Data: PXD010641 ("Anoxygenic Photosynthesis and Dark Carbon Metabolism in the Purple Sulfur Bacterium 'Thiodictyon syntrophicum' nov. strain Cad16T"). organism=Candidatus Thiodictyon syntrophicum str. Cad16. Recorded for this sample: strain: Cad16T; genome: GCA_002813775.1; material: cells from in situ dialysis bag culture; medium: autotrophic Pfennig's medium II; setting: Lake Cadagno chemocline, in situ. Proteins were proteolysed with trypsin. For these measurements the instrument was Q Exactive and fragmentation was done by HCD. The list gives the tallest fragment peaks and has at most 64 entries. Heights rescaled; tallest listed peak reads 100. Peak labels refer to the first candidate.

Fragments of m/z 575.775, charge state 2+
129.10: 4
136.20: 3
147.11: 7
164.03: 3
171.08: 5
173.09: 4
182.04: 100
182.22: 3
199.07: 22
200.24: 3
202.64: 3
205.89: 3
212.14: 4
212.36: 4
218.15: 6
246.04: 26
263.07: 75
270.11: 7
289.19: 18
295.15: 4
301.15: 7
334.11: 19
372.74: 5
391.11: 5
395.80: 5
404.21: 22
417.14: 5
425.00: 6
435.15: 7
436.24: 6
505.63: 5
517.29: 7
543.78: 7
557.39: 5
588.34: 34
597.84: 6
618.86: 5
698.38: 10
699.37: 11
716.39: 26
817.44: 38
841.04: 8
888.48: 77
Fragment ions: y1 = 147.11; y2 = 218.15; y3 = 289.19; y4 = 404.21; y5 = 517.29; y6 = 588.34; y7 = 716.39; y8 = 817.44; y9 = 888.48; b2 = 263.07; b3 = 334.11; b4 = 435.15; y1-H2O = 129.10; y7-H2O = 698.38; y7-NH3 = 699.37; b2-CH4SO = 199.07; b3-CH4SO = 270.11; b4-H2O = 417.14; precursor-CH4SO^2+ = 543.78; internal-AT = 173.09; internal-ATQ = 301.15
Proposed peptides:
* DM[Oxidation]ATQALDAAK | almost certain
Formula: C46H79N13O19S | Calculated mass: 1149.5336 Da | Share of listed intensity explained: 66% | Cleavages seen: 9 of 10 | Taxon: Candidatus Thiodictyon | Neutral mass: 1149.535 Da